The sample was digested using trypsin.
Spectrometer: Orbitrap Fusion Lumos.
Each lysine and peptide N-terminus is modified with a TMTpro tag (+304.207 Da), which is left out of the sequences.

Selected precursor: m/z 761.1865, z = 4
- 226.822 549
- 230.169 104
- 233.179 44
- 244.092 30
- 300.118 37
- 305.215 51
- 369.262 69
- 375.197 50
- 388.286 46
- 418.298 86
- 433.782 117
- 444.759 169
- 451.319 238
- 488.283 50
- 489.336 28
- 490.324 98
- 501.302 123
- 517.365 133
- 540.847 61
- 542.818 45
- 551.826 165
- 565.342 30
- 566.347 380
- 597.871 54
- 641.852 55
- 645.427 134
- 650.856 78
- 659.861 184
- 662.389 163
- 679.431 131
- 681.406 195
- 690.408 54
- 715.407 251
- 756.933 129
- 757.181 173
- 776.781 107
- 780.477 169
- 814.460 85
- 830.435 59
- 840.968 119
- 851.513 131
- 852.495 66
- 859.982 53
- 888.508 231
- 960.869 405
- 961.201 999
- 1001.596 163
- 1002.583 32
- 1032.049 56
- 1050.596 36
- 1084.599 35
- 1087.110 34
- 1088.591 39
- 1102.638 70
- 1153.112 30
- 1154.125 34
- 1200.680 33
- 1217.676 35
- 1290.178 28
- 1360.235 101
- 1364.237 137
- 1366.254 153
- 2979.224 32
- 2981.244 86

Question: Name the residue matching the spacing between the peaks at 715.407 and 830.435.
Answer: Difference 115.028, in line with aspartate (D) (residue mass 115.027).

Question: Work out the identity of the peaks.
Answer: 305.215 [whole tag], 369.262 [b1^2], 375.197 [y3], 433.782 [b2^2], 488.283 [y4], 490.324 [b3^2], 540.847 [b4^2], 597.871 [b5^2], 662.389 [b6^2], 681.406 [y9^2], 715.407 [y6], 756.933 [precursor-17^4], 757.181 [precursor-17^4 13C], 814.460 [b13^3], 830.435 [y7], 840.968 [b9^2], 859.982 [y12^2], 1032.049 [y15^2], 1088.591 [y16^2], 1153.112 [y17^2]

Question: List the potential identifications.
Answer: KEITNEIEDKVDNILAER, 99%

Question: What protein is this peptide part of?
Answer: Prepilin-type N-terminal cleavage/methylation domain-containing protein (Bd2724, Q6MJP6), residues 40 to 57.

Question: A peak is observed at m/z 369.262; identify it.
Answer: The peak at m/z 369.262 is the ion b1^2, which here means the first residue (K), charge 2+.

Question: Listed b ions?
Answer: b1, b2, b3, b4, b5, b6, b9 and b13.